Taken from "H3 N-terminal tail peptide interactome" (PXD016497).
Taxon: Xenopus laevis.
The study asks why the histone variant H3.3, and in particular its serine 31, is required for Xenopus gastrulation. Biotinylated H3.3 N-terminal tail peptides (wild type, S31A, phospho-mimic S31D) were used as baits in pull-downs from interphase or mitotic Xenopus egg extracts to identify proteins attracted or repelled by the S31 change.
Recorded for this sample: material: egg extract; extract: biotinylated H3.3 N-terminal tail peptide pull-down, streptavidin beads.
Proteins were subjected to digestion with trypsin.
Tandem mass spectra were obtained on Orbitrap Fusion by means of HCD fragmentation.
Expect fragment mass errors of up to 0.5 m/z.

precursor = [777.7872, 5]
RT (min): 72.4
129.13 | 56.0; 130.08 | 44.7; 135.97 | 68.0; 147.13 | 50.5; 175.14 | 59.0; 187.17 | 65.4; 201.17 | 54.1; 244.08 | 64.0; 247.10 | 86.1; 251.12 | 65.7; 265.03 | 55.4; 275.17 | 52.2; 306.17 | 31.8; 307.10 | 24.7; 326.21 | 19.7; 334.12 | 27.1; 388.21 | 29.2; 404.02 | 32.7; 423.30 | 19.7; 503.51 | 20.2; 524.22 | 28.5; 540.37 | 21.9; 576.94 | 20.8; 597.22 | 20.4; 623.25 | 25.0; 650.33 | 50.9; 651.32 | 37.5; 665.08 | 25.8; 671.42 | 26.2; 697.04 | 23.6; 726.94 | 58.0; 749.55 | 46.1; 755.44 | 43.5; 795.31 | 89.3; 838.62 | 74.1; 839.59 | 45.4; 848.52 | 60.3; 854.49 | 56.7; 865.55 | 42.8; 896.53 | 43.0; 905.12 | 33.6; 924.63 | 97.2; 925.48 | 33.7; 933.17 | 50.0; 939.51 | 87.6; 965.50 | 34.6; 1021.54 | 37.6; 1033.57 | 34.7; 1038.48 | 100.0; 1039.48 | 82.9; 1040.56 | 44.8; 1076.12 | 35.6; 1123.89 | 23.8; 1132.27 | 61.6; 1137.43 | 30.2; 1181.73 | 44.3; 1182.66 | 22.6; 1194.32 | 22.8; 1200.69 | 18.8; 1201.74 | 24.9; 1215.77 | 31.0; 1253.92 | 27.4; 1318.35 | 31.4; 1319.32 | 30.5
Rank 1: IHYNKDGSYDMQIQDKVLNVSGELVNEGDVTYIK
Confidence: confident, 99%
Mods: none
Elemental formula: C170H266N44O58S
Monoisotopic mass: 3883.8938 Da
Share of listed intensity explained: 35%
Backbone bonds with an ion: 17 of 33
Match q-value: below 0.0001
Measured neutral mass: 3883.900 Da
Peak identities: {"y9": 1038.48, "y8": 924.63, "y7": 795.31, "y9 iso1": 1039.48, "immonium Y": 135.97, "b2": 251.12, "b19(2+)": 1132.27, "b12(2+)": 726.94, "y23(3+)": 854.49, "y1": 147.13, "b20(2+)": 1181.73, "b15(2+)": 905.12, "b23(2+)": 1318.35, "y10": 1137.43, "y4": 524.22, "b22(2+)": 1253.92, "y5": 623.25, "b10(2+)": 597.22, "y3": 423.30}